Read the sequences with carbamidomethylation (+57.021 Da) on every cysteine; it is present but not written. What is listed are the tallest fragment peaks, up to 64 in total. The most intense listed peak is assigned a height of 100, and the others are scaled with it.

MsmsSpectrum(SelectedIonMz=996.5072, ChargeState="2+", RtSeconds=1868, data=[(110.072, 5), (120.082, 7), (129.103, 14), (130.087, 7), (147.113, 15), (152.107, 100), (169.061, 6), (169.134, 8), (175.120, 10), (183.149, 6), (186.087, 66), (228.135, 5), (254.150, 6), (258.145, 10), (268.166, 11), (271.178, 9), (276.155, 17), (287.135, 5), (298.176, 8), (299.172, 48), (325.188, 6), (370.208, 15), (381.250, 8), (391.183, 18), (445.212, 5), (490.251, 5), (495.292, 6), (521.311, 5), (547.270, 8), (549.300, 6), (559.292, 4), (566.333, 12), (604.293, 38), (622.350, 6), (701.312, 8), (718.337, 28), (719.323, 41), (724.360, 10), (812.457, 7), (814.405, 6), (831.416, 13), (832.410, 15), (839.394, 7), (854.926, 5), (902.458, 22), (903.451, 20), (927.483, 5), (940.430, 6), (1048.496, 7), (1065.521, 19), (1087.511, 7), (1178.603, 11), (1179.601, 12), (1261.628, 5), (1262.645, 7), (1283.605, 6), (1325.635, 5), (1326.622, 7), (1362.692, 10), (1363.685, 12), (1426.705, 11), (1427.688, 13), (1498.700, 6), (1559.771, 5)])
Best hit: ANLAK(cr)TM(ox)LYAINGGVDEK
P(correct): 99%
PTMs: crotonylation on K5 and oxidation on M7
Molecular formula: C87H142N22O29S
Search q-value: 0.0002
Organism: Escherichia coli
Neutral mass: 1991.000 Da
Matched peaks: [(147.113, "y1 +K"), (276.155, "y2 +E"), (391.183, "y3 +D"), (490.251, "y4 +V"), (547.270, "y5 +G"), (604.293, "y6 +G"), (718.337, "y7 +N"), (831.416, "y8 +I"), (902.458, "y9 +A"), (1065.521, "y10 +Y"), (1178.603, "y11 +L"), (1325.635, "y12 +M(ox)"), (1426.705, "y13 +T"), (186.087, "b2 +AN"), (299.172, "b3 +L"), (370.208, "b4 +A"), (566.333, "b5 +K(cr)"), (814.405, "b7 +TM(ox)"), (129.103, "y1-H2O"), (130.087, "y1-NH3"), (258.145, "y2-H2O"), (701.312, "y7-NH3"), (1048.496, "y10-NH3"), (1362.692, "y13-CH4SO"), (169.061, "b2-NH3"), (549.300, "b5-NH3"), (271.178, "a3"), (228.135, "NL internal"), (268.166, "AK(cr) internal"), (298.176, "K(cr)T internal"), (381.250, "LAK(cr) internal"), (445.212, "K(cr)TM(ox) internal"), (495.292, "NLAK(cr) internal"), (1179.601, "y11 iso1"), (1363.685, "y13-CH4SO iso1")]

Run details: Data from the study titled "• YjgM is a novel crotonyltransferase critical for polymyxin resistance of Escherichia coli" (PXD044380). Species: Escherichia coli. Conditions of this sample: material: whole-cell protein; genotype: wild type; extract: crotonyl-lysine peptide enrichment. Proteolysis was carried out with trypsin. Fragmentation: HCD; instrument: Q Exactive.